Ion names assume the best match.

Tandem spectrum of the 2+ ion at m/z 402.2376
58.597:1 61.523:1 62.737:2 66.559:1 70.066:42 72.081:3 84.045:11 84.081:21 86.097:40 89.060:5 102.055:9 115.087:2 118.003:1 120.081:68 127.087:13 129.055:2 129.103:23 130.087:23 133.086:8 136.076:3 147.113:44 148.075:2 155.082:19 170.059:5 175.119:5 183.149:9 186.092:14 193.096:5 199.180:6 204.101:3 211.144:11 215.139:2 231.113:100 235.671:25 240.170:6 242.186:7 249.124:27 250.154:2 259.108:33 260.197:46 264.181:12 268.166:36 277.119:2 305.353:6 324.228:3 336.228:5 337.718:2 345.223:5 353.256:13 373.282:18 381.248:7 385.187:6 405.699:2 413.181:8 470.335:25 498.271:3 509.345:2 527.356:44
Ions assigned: 70.066 is imm P, 84.045 is imm E-H2O, 84.081 is imm K-NH3, 86.097 is imm L/I, 102.055 is a1, 120.081 is imm F, 127.087 is int. GP-CO, 129.103 is y1-H2O, 130.087 is y1-NH3, 147.113 is y1, 155.082 is int. GP, 183.149 is int. PL-CO, 211.144 is int. PL, 235.671 is y4²⁺, 242.186 is y2-H2O, 249.124 is a2, 259.108 is b2-H2O, 260.197 is y2, 264.181 is y5²⁺, 268.166 is int. GPL, 277.119 is b2, 324.228 is int. PLL, 337.718 is y6²⁺, 373.282 is y3, 381.248 is int. GPLL, 413.181 is b4-H2O, 470.335 is y4, 527.356 is y5
Putative peptide: EFGPLLK
Chance of being right: 0.99
Also possible: n/a
PTMs: none
Formula: C39H62N8O10
Calculated monoisotopic mass: 802.4589 Da
Precursor error: +2.2 ppm
Intensity explained: 74%
Backbone bonds with an ion: 6 of 6
Taxon: Verticillium dahliae
Stretches of unproven order: none

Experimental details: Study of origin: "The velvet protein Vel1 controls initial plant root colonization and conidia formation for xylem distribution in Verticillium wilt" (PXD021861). Taxonomy: Verticillium dahliae JR2. Sample conditions: strain: JR2; material: vegetative mycelium; medium: potato dextrose medium; time: 72 h growth; extract: GFP-Trap affinity pull-down eluate. The protease here was trypsin. Acquisition: HCD on Q Exactive HF.